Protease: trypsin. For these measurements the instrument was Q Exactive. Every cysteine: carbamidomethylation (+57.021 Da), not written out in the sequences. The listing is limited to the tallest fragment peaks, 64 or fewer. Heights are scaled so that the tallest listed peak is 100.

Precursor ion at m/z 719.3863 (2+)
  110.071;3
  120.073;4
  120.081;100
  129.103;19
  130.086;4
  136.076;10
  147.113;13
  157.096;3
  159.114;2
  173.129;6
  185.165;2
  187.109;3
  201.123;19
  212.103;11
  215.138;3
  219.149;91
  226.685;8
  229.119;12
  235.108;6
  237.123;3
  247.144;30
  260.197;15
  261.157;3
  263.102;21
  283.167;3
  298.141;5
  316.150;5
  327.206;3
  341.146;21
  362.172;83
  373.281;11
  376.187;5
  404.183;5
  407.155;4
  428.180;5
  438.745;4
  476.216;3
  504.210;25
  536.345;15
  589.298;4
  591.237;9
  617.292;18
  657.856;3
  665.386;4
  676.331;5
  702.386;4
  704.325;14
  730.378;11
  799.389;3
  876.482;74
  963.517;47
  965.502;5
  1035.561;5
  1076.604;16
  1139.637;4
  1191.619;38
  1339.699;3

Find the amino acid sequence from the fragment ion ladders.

Taking the precursor at m/z 719.3863 with its charge of 2+, we get a neutral mass of 1436.758 Da.

From the C-terminus, the y series, with water plus one proton (19.018) as its origin:
y1 147.113: +128.095 = K
y2 260.197: +113.084 = L/I
y3 373.281: +113.084 = L/I
y4 536.345: +163.064 = Y
y5 665.386: +129.041 = E
y7 876.482: +211.096 = a gap, perhaps N + P
y8 963.517: +87.035 = S
y9 1076.604: +113.087 = L/I
y10 1191.619: +115.015 = D
Going from the last y ion to the whole peptide (MH+): 246.15 = a gap, perhaps F + V

Reading the b ions from the N-terminus, with a proton (1.007) as the start:
b2 247.144: +246.137 = a gap, perhaps F + V
b3 362.172: +115.028 = D

That gives [246.137 Da]DLS[211.096 Da]EYLLK; these steps do not settle the rest. I and L are not distinguished.

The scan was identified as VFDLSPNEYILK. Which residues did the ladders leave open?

- VF: calculated 246.137, observed 246.137
- PN: calculated 211.096, observed 211.096
Peptide mass: 1436.755 Da (calculated).

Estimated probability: 99%
Peak labels: y1 (147.113), y2 (260.197), y3 (373.281), y4 (536.345), y5 (665.386), y7 (876.482), y7^2+ (438.745), y8 (963.517), y9 (1076.604), y10 (1191.619), b2 (247.144), b3 (362.172), y1-H2O (129.103), y1-NH3 (130.086), a2 (219.149), internal LS-CO (173.129), internal LS (201.123), internal PN (212.103), internal DL (229.119), internal FD-CO (235.108), internal FD (263.102), internal DLS-H2O (298.141), internal DLS (316.150), internal PNE (341.146), internal FDL (376.187), internal NEY (407.155), internal SPNE (428.180), internal PNEY (504.210), internal PNEYI (617.292), internal PNEYIL (730.378), F immonium (120.081), Y immonium (136.076)